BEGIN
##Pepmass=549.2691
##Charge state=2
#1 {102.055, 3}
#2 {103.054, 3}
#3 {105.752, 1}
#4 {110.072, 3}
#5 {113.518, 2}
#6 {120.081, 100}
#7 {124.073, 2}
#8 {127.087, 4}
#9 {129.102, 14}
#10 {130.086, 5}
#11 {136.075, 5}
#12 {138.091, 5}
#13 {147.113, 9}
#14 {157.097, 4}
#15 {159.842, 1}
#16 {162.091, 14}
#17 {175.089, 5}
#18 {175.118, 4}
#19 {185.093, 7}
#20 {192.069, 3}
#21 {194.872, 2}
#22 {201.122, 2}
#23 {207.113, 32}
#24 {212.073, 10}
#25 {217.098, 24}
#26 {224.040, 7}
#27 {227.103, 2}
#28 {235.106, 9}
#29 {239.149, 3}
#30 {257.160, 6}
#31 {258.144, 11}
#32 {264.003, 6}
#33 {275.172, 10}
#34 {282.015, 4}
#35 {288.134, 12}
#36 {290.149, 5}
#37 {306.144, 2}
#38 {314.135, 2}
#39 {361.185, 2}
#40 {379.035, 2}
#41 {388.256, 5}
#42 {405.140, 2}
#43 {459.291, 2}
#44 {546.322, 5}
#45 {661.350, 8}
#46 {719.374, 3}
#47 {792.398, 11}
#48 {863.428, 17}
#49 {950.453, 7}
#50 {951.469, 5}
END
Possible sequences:
1) FSAMDSAIQK: 0.99
Formula: C47H76N12O16S
Theoretical neutral mass: 1096.5223 Da
Backbone bonds with an ion: 9 of 9
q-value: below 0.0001
Species: Bacillus subtilis
Identified fragments: immonium F 120.081 | y1-18 129.102 | y1-17 130.086 | y1 147.113 | a2 207.113 | b2-18 217.098 | b2 235.106 | y2-18 257.160 | y2-17 258.144 | y2 275.172 | b3-18 288.134 | b3 306.144 | y3 388.256 | int(SAMD) 405.140 | y4 459.291 | y5 546.322 | y6 661.350 | y8 863.428 | y9 950.453

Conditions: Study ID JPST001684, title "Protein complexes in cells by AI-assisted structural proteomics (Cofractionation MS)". Sample from Bacillus subtilis subsp. subtilis str. 168. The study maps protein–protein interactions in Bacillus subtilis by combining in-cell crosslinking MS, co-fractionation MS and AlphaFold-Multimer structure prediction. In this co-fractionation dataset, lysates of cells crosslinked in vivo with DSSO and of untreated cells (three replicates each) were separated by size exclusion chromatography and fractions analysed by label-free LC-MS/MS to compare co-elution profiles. Experimental condition: strain: 168. Peptides were produced with trypsin as the protease. Instrument for these spectra: Q Exactive.